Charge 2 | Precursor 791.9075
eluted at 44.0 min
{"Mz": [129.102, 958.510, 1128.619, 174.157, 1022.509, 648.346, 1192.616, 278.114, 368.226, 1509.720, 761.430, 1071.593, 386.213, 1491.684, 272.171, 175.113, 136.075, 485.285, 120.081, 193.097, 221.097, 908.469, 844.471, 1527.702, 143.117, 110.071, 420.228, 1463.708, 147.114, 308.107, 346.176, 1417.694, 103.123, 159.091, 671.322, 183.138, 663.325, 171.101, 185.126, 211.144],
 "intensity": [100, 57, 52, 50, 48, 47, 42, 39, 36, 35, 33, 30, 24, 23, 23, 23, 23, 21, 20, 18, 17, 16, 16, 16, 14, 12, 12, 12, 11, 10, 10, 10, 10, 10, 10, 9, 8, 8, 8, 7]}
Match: GYGLGINM(ox)LYVNPR
Estimated probability: 0.99
Other possibilities: none
Bonds covered: 9 of 13
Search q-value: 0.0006
Precursor neutral mass: 1581.800 Da
Peaks accounted for:
ion	m/z
Y immonium	136.075
a2	193.097
y2	272.171
b3	278.114
y3	386.213
y4	485.285
y5	648.346
y6	761.430
y7-CH4SO	844.471
y7	908.469
y8-CH4SO	958.510
y8	1022.509
y9-CH4SO	1071.593
y10-CH4SO	1128.619
y10	1192.616

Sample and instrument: Protease: trypsin.